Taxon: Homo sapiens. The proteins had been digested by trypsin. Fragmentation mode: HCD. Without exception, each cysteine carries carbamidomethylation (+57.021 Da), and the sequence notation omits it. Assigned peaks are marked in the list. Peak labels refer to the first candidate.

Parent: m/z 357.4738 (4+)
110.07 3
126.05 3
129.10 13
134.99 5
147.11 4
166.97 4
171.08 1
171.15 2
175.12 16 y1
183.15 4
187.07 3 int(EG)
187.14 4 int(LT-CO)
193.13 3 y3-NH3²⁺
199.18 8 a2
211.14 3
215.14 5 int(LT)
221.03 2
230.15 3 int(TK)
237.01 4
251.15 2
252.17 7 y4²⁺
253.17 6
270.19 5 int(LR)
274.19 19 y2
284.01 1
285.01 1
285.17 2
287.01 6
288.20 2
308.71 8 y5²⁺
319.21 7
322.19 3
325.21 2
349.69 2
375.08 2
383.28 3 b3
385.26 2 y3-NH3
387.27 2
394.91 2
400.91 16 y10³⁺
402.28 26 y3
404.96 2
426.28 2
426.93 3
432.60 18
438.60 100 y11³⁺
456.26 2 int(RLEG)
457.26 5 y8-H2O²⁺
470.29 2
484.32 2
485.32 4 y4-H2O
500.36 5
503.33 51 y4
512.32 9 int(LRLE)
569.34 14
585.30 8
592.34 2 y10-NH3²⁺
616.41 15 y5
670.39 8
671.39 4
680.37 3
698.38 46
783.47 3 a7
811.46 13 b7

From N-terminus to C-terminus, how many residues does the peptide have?
A total of 12 residues.

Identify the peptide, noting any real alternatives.
LLRLEGELTKVR (confidence 99%)

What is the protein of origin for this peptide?
Spliceosome associated factor 3, U4/U6 recycling protein (SART3, Q15020), residues 121 to 132.

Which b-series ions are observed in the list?
b3 and b7.